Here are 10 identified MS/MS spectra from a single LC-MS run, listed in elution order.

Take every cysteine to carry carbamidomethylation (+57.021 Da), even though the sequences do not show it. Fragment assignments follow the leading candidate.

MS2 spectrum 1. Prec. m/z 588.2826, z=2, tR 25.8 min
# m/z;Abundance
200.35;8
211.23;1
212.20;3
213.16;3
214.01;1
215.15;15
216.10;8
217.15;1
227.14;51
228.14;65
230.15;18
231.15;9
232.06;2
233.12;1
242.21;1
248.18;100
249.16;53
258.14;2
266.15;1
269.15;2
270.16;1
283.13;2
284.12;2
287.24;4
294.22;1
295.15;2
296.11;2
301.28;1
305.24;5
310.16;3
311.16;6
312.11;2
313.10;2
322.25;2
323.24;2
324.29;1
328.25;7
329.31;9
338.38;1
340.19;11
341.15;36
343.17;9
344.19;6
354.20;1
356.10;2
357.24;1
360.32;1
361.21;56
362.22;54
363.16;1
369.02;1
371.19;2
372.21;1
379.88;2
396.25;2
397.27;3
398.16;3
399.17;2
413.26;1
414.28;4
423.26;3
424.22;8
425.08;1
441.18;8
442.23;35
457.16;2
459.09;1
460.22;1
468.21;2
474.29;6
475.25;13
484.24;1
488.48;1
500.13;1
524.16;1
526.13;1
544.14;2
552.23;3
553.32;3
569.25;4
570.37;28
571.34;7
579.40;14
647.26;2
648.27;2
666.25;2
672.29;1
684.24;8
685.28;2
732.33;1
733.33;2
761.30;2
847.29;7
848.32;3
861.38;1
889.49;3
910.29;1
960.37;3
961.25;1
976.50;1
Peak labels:
248.18  y(2)
305.24  y(3)
569.25  y(5)
684.24  y(6)
847.29  y(7)
424.22  y(7) 2+
960.37  y(8)
329.31  b(3)
230.15  y(2)-H2O
287.24  y(3)-H2O
552.23  y(5)-NH3
666.25  y(6)-H2O
311.16  b(3)-H2O
474.29  b(4)-H2O
475.25  b(4)-NH3
579.40  precursor-H2O 2+
685.28  y(6) isotope
848.32  y(7) isotope
961.25  y(8) isotope
ID: QSLYDTYGTK - 99%
Modifications: none | Explained intensity: 27% | Bonds covered: 6 of 9

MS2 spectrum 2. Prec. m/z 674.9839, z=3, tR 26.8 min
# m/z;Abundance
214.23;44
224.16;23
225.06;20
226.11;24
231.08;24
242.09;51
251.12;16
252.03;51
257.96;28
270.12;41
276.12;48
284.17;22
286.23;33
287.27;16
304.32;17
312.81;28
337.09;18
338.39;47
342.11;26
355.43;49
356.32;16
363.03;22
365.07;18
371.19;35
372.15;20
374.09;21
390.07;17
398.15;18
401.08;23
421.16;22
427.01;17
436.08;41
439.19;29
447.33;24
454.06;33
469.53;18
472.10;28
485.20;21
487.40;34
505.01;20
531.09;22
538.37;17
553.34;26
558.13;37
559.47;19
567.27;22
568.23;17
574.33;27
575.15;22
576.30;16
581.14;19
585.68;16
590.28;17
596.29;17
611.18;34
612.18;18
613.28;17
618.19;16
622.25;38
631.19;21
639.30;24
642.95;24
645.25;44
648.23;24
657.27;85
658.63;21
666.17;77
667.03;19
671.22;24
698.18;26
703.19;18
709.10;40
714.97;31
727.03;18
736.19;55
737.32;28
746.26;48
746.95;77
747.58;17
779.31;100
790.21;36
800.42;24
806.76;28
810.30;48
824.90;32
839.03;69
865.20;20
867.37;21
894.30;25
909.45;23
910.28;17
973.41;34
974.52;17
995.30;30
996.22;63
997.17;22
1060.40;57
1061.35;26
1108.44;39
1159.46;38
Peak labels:
485.20  y(3)
622.25  y(4)
810.30  y(6)
973.41  y(7)
487.40  y(7) 2+
1060.40  y(8)
698.18  y(11) 2+
746.95  y(12) 2+
790.21  y(13) 2+
839.03  y(14) 2+
800.42  b(8)
974.52  y(7) isotope
1061.35  y(8) isotope
ID: AFKPSPTAYSYTSHM(+15.99)YR - 99%
Modifications: oxidation on M15 | Explained intensity: 17% | Bonds covered: 10 of 16

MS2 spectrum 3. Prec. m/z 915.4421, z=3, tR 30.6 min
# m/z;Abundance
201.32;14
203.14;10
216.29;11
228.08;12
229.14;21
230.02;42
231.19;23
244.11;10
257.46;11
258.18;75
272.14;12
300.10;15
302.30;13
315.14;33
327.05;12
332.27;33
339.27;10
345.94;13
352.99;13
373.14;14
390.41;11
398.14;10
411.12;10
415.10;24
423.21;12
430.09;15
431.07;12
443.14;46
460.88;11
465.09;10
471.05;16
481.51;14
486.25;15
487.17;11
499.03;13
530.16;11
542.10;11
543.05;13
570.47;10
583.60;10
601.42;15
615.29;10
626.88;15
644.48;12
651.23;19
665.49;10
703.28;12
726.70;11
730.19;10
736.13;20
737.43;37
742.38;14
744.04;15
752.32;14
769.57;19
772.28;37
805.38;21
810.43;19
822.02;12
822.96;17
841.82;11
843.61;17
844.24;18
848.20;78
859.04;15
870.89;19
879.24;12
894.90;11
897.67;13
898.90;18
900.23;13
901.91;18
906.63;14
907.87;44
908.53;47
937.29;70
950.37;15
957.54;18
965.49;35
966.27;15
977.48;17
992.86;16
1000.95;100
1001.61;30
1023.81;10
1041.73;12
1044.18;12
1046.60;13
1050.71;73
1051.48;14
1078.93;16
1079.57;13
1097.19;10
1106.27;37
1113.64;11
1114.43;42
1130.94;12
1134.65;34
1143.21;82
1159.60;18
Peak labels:
772.28  y(6)
1001.61  y(8)
737.43  y(12) 2+
907.87  y(15) 2+
965.49  y(16) 2+
1000.95  y(17) 2+
1050.71  y(18) 2+
1114.43  y(19) 2+
1143.21  y(20) 2+
848.20  y(22) 3+
203.14  b(2)
300.10  b(3)
272.14  a(3)
ID: DSPCGQVADVEITAHYNDREAIRK - 99%
Modifications: only the fixed ones | Explained intensity: 28% | Bonds covered: 11 of 23

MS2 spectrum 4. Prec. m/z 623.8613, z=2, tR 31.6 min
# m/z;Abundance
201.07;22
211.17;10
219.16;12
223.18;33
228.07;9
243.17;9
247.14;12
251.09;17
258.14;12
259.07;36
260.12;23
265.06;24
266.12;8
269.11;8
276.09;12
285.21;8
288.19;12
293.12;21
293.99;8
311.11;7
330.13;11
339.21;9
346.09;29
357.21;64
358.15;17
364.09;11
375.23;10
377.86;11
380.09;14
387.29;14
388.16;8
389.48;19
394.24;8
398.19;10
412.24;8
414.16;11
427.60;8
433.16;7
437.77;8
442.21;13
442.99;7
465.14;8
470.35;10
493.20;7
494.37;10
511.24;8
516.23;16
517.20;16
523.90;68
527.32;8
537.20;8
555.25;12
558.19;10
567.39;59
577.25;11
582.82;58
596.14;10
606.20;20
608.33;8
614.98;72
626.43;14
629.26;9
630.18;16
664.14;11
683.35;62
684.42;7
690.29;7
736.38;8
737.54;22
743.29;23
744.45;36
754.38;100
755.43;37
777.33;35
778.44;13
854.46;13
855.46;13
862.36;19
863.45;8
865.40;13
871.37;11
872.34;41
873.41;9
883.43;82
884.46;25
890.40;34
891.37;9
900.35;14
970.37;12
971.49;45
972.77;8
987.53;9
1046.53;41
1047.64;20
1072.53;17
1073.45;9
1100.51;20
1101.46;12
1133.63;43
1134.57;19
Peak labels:
260.12  y(2)
357.21  y(3)
470.35  y(4)
626.43  y(5)
683.35  y(6)
754.38  y(7)
377.86  y(7) 2+
883.43  y(8)
442.21  y(8) 2+
1046.53  y(9)
523.90  y(9) 2+
1133.63  y(10)
567.39  y(10) 2+
201.07  b(2)
364.09  b(3)
493.20  b(4)
777.33  b(7)
890.40  b(8)
987.53  b(9)
1100.51  b(10)
339.21  y(3)-H2O
736.38  y(7)-H2O
433.16  y(8)-H2O 2+
346.09  b(3)-H2O
465.14  a(4)
614.98  precursor-H2O 2+
358.15  y(3) isotope
684.42  y(6) isotope
755.43  y(7) isotope
778.44  b(7) isotope
884.46  y(8) isotope
891.37  b(8) isotope
1047.64  y(9) isotope
1101.46  b(10) isotope
1134.57  y(10) isotope
ID: LSYEAGRIPLK - 99%
Modifications: none | Explained intensity: 52% | Bonds covered: 10 of 10

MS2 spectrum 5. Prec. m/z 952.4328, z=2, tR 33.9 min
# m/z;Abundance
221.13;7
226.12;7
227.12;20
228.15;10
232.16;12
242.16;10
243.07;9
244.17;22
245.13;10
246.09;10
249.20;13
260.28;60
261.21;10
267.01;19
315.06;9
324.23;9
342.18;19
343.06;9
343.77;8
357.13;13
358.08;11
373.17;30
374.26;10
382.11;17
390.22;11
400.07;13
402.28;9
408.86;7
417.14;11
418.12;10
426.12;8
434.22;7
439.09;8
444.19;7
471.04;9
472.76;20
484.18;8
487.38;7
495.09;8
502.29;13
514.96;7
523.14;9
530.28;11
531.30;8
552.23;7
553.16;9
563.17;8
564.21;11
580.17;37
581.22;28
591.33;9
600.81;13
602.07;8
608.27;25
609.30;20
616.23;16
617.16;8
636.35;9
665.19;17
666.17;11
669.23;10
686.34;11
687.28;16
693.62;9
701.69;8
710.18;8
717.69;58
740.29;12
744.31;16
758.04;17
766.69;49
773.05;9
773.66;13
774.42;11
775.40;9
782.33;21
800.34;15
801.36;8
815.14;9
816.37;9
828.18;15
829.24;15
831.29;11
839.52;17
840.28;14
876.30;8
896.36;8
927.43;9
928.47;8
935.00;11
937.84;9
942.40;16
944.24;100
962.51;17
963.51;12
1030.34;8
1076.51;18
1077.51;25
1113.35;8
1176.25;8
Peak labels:
417.14  y(4)
530.28  y(5)
686.34  y(6)
831.29  b(7)
342.18  y(3)-H2O
563.17  b(5)-H2O
942.40  b(8)-H2O
390.22  a(4)
553.16  a(5)
232.16  y(2) or b(3)
ID: SGSWYSYEEERLGQGR - 99%
Modifications: none | Explained intensity: 8% | Bonds covered: 4 of 15

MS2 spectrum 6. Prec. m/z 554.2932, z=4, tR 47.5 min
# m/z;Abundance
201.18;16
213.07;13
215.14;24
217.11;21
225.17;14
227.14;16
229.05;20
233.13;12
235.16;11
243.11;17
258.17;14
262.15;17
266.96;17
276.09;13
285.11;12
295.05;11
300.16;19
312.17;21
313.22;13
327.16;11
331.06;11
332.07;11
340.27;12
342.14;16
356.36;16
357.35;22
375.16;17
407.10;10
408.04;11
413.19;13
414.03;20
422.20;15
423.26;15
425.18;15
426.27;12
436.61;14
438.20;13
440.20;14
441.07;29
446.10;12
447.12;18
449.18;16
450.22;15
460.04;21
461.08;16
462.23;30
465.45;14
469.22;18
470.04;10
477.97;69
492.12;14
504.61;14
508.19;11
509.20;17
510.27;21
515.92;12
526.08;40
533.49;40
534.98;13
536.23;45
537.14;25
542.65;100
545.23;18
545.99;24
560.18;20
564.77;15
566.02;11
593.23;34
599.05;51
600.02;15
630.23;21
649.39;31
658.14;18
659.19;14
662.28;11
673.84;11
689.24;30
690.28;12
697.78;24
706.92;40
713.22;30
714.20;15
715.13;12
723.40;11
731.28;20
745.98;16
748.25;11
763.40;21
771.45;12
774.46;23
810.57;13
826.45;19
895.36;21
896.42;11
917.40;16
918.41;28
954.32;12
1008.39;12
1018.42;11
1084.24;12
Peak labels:
262.15  y(2)
375.16  y(3)
462.23  y(4)
713.22  y(6)
826.45  y(7)
954.32  y(9)
477.97  y(9) 2+
542.65  y(10) 2+
649.39  y(12) 2+
706.92  y(13) 2+
763.40  y(14) 2+
276.09  b(2)
447.12  b(4)
560.18  b(5)
689.24  b(6)
917.40  b(8)
1018.42  b(9)
599.05  y(5) or y(11) 2+
690.28  b(6) isotope
714.20  y(6) isotope
ID: FKGNIELDTLEGALNHSISR - 99%
Modifications: none | Explained intensity: 30% | Bonds covered: 14 of 19

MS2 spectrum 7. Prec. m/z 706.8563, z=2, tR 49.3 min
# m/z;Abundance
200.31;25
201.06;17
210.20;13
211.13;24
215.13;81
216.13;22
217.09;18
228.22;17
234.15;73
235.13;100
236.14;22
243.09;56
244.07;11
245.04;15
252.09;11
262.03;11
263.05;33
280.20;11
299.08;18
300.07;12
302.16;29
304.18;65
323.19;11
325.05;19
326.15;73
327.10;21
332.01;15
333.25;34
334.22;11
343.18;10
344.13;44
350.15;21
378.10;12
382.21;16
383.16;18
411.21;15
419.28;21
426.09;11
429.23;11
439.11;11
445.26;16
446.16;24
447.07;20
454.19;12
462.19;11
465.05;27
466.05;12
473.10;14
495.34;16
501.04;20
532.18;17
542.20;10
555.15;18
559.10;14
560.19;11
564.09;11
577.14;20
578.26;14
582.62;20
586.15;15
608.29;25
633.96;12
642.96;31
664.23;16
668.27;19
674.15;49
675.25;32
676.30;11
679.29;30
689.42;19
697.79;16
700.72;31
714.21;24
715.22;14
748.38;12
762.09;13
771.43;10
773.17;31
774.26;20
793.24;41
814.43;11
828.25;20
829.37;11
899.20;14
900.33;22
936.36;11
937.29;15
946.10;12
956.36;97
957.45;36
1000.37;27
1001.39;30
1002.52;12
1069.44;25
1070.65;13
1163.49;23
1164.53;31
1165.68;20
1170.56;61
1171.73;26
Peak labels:
304.18  y(2)
419.28  y(3)
532.18  y(4)
679.29  y(5)
793.24  y(6)
956.36  y(7)
1069.44  y(8)
1170.56  y(9)
243.09  b(2)
344.13  b(3)
326.15  b(3)-H2O
215.13  a(2)
429.23  a(4)
697.79  precursor-H2O 2+
957.45  y(7) isotope
1171.73  y(9) isotope
ID: IETIYNFIDER - 99%
Modifications: none | Explained intensity: 30% | Bonds covered: 8 of 10

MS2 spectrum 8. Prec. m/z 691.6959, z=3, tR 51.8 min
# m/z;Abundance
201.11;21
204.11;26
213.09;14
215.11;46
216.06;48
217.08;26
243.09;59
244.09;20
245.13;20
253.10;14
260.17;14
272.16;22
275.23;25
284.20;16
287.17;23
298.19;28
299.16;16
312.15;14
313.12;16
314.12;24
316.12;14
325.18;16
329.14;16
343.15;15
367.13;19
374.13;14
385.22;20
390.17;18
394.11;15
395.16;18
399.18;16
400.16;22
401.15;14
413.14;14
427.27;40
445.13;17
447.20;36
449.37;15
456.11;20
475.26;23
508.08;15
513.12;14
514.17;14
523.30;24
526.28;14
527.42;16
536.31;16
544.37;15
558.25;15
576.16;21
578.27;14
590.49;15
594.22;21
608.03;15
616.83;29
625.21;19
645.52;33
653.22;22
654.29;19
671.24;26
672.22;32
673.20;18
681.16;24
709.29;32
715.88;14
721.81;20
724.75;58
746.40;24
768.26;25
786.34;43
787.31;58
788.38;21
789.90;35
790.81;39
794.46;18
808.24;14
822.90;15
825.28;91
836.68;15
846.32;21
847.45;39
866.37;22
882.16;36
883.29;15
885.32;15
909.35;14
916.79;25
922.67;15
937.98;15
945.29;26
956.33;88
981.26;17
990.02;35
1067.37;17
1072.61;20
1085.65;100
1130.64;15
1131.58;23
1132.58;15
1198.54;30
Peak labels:
367.13  y(3)
523.30  y(5)
709.29  y(6)
808.24  y(7)
909.35  y(8)
1072.61  y(9)
945.29  y(16) 2+
272.16  b(3)
ID: LASEDKPFLYTVWGVGYK - 90%
Modifications: none | Explained intensity: 7% | Bonds covered: 8 of 17

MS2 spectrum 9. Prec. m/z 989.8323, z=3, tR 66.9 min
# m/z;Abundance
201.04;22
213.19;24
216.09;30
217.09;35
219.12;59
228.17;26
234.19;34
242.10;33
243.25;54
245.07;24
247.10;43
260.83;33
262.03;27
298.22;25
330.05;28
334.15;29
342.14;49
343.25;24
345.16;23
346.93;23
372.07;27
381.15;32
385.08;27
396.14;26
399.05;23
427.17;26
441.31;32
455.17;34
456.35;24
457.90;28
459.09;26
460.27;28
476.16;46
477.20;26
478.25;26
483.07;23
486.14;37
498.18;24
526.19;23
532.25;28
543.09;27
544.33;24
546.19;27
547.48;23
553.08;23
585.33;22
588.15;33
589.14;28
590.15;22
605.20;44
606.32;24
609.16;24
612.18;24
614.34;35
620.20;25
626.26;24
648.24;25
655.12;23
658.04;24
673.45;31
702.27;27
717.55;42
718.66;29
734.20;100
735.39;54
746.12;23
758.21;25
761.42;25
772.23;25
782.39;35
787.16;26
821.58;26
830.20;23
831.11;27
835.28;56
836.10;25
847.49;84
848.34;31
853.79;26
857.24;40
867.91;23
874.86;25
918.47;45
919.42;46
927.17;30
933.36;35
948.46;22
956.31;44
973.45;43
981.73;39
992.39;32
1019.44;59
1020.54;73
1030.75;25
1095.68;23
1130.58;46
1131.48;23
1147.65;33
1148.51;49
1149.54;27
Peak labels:
919.42  y(9)
717.55  y(14) 2+
933.36  y(18) 2+
372.07  b(3)
648.24  b(5)
761.42  b(6)
245.07  y(2)-NH3
243.25  b(2) or b(4) 2+
ID: KNELYLPMNSTDKESAINFLTGPAADK - 90%
Modifications: none | Explained intensity: 9% | Bonds covered: 6 of 26

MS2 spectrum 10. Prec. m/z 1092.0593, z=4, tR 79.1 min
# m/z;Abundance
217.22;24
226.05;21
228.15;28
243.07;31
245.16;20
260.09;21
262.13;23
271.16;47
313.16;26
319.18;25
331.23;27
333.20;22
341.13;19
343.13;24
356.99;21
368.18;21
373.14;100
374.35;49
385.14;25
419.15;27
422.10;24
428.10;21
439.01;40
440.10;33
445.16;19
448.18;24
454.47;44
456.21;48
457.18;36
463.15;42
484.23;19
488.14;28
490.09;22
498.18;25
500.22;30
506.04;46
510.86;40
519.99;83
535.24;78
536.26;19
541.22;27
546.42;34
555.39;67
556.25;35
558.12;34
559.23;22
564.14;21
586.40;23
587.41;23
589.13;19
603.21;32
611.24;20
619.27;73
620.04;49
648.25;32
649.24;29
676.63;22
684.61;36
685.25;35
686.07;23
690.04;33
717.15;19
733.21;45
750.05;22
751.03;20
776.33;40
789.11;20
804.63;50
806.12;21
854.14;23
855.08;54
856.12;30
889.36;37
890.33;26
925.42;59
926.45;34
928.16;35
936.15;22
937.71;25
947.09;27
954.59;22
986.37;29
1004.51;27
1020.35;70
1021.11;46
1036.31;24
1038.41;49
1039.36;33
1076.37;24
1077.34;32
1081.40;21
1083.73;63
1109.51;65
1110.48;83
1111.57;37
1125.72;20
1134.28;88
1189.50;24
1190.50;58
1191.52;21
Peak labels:
373.14  y(3)
589.13  y(5)
1110.48  y(10)
855.08  y(15) 2+
954.59  y(17) 2+
1190.50  y(21) 2+
500.22  b(4)
925.42  b(8)
463.15  b(8) 2+
1038.41  b(9)
1109.51  b(10)
555.39  b(10) 2+
619.27  b(11) 2+
806.12  b(14) 2+
611.24  b(5)-H2O
926.45  b(8) isotope
1039.36  b(9) isotope
1111.57  y(10) isotope
ID: ETIREPQALAQMIENFDINIMQATPTLWHALVTSEPEK - 99%
Modifications: none | Explained intensity: 25% | Bonds covered: 12 of 37

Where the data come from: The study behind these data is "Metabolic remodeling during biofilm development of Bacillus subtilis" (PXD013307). The sample was sourced from Bacillus subtilis subsp. subtilis NCIB 3610 = ATCC 6051 = DSM 10. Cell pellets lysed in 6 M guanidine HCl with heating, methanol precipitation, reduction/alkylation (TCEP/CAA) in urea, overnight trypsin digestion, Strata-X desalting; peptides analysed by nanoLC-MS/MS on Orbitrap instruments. Sample details: strain: NCIB 3610; material: pellicle biofilm cells; time: 28 h. The proteins had been digested by trypsin. Fragmentation by HCD. Fragment m/z values are accurate only to about 0.5.